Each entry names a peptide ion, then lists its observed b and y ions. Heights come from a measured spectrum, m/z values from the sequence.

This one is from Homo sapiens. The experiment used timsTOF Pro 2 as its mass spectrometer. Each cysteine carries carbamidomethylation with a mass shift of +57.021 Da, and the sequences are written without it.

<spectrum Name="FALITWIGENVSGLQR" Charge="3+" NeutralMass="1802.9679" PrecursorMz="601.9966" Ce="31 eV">
<mz_values>332.197 416.262 445.281 473.283 546.329 560.315 659.383 732.408 773.426 845.492 902.469 902.513 959.490 1031.556 1072.575 1145.599 1359.702</mz_values>
<intensity_values>0.708 0.932 0.509 1.000 0.590 0.783 0.590 0.217 0.677 0.460 0.224 0.397 0.739 0.491 0.447 0.428 0.360</intensity_values>
<assignment>"b(3)" "y(3)" "b(4)" "y(4)" "b(5)" "y(5)" "y(6)" "b(6)" "y(7)" "b(7)" "y(8)" "b(8)" "y(9)" "b(9)" "y(10)" "b(10)" "y(12)"</assignment>
</spectrum>

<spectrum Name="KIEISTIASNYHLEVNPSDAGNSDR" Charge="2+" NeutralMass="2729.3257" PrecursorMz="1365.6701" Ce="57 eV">
<mz_values>548.242 619.279 856.514 943.546 1131.503 1510.688</mz_values>
<intensity_values>1.000 0.852 0.537 0.296 0.509 0.444</intensity_values>
<assignment>"y(5)" "y(6)" "b(8)" "b(9)" "y(11)" "y(14)"</assignment>
</spectrum>

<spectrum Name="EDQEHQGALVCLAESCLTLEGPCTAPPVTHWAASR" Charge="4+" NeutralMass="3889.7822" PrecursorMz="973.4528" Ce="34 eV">
<mz_values>512.770 561.296 596.815 634.272 726.333 775.880 790.854 804.391 834.370 868.912 925.454 970.927 975.978 1008.438 1032.520 1077.993 1107.506 1121.585 1142.515 1156.052 1171.025 1220.573 1256.091 1582.720</mz_values>
<intensity_values>0.654 0.569 0.761 0.724 1.000 0.516 0.963 0.526 0.452 0.708 0.516 0.633 0.750 0.319 0.367 0.718 0.197 0.197 0.324 0.292 0.532 0.378 0.420 0.309</intensity_values>
<assignment>"y(9)++" "y(10)++" "y(11)++" "b(11)++" "b(13)++" "y(14)++" "b(14)++" "y(15)++" "b(15)++" "y(16)++" "y(17)++" "b(17)++" "y(18)++" "b(9)" "y(19)++" "b(19)++" "b(10)" "y(10)" "b(20)++" "y(21)++" "b(21)++" "y(22)++" "y(23)++" "b(29)++"</assignment>
</spectrum>